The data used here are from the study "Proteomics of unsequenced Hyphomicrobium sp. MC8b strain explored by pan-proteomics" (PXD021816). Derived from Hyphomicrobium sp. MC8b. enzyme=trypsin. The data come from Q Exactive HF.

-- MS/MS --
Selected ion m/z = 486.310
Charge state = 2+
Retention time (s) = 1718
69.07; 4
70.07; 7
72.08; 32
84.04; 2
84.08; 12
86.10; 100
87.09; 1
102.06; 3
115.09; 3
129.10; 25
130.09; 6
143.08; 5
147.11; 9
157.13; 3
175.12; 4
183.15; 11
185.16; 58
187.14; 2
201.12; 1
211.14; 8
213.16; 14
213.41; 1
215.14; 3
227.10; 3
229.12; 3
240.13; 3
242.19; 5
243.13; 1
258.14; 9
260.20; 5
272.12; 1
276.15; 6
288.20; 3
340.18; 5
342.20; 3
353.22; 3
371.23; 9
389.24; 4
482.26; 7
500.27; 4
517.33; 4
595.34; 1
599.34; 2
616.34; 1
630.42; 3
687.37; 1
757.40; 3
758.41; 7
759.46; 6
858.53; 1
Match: IVELKEIK
Probability: 0.99
Formula: C45H82N10O13
Calculated monoisotopic mass: 970.6063 Da
Observed mass: 970.605 Da
Peak assignments: 147.11: y1 | 260.20: y2 | 389.24: y3 | 517.33: y4 | 630.42: y5 | 759.46: y6 | 858.53: y7 | 213.16: b2 | 342.20: b3 | 129.10: y1-H2O | 130.09: y1-NH3 | 242.19: y2-H2O | 371.23: y3-H2O | 185.16: a2 | 201.12: int. VE-CO | 215.14: int. EL-CO | 229.12: int. VE | 240.13: int. KE-H2O | 243.13: int. EL | 258.14: int. KE | 500.27: int. ELKE | 72.08: V immonium | 84.04: E-H2O immonium | 84.08: K-NH3 immonium | 86.10: L/I immonium | 102.06: E immonium